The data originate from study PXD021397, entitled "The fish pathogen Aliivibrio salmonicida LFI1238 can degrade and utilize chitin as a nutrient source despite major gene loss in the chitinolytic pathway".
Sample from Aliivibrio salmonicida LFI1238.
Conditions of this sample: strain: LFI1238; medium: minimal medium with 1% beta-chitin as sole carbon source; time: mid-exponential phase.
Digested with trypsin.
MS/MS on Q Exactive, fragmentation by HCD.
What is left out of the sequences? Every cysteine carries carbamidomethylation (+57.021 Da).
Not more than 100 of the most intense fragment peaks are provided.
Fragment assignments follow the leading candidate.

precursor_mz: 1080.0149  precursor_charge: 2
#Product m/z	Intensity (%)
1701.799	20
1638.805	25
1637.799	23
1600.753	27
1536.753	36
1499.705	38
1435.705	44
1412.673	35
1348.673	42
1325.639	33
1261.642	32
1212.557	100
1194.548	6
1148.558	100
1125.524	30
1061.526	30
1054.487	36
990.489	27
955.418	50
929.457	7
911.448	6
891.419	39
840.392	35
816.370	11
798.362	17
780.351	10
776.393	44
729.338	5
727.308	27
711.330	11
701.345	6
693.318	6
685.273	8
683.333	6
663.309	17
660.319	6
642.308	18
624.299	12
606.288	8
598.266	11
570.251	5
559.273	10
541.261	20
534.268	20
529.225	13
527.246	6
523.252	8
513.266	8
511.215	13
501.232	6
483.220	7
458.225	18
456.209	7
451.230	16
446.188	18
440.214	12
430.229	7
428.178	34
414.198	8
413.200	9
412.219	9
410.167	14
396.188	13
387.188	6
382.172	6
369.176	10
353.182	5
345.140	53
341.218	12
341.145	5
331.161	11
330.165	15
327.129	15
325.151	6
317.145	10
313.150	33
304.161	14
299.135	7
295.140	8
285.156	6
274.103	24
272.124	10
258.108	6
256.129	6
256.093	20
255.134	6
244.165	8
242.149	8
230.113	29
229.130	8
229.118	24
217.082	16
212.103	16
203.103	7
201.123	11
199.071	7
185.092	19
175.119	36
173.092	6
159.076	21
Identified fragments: y1+ (175.119); a2+ (201.123); int(TGA-H2O) (212.103); b2+ (229.118); int(TGA) (230.113); int(DTG-H2O) (256.093); int(DTG) (274.103); y2+ (304.161); b3+ (330.165); int(TGAT) (331.161); int(DTGA) (345.140); b4-H2O+ (369.176); b4+ (387.188); a5+ (430.229); b5-H2O+ (440.214); y3+ (451.230); b5+ (458.225); y4-CH4SO+ (534.268); b6-H2O+ (541.261); b6+ (559.273); y4+ (598.266); b7-H2O+ (642.308); b7+ (660.319); y5-CH4SO+ (663.309); y5+ (727.308); b8-H2O+ (729.338); y6-CH4SO+ (776.393); b9-H2O+ (816.370); y6+ (840.392); y7-CH4SO+ (891.419); b10-H2O+ (929.457); y7+ (955.418); y8-CH4SO+ (990.489); y8+ (1054.487); y9-CH4SO+ (1061.526); y9+ (1125.524); y10-CH4SO+ (1148.558); y10-H2O+ (1194.548); y10+ (1212.557); y11-CH4SO+ (1261.642); y11+ (1325.639); y12-CH4SO+ (1348.673); y12+ (1412.673); y13-CH4SO+ (1435.705); y13+ (1499.705); y14-CH4SO+ (1536.753); y14+ (1600.753); y15-CH4SO+ (1637.799); y15-CH4SO+ isotope (1638.805); y15+ (1701.799)
Best match: IDTGATTSSISAVDIEM(+15.99)FER
ID confidence: firm, 99%
PTMs: oxidation on M17
Elemental formula: C90H147N23O36S
Explained intensity: 72%
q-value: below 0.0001
Order taken from the database: I1-D2